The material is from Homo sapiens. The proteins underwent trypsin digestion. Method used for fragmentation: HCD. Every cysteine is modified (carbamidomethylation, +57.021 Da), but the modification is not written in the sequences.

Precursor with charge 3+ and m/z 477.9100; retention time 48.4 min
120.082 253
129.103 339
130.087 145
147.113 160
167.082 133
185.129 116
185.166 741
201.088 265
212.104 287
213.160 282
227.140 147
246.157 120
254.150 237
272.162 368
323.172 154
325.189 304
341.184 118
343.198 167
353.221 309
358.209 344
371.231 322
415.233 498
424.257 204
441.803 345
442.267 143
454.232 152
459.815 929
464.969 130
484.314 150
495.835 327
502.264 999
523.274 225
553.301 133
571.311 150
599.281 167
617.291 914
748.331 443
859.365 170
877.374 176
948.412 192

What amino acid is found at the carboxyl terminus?
Lysine, i.e. K.

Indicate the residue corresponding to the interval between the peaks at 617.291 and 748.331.
The peaks are 131.040 apart, matching methionine (M) with residue mass 131.040.

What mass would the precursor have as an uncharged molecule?
A neutral mass of 1430.708 Da follows from (m/z − 1.00728) × 3.

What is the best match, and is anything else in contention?
- VISALAEMDSGPNK (very high)

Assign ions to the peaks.
y1-H2O = 129.103, y1-NH3 = 130.087, y1 = 147.113, internal-AL = 185.129, a2 = 185.166, internal-AE = 201.088, internal-PN = 212.104, b2 = 213.160, internal-ISA-H2O = 254.150, internal-ISA = 272.162, y3-NH3 = 341.184, internal-SALA = 343.198, b4-H2O = 353.221, y3 = 358.209, b4 = 371.231, y4 = 415.233, b5 = 484.314, y5 = 502.264, y6-H2O = 599.281, y6 = 617.291, y7 = 748.331, y8-H2O = 859.365, y8 = 877.374, y9 = 948.412

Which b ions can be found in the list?
b2, b4 and b5.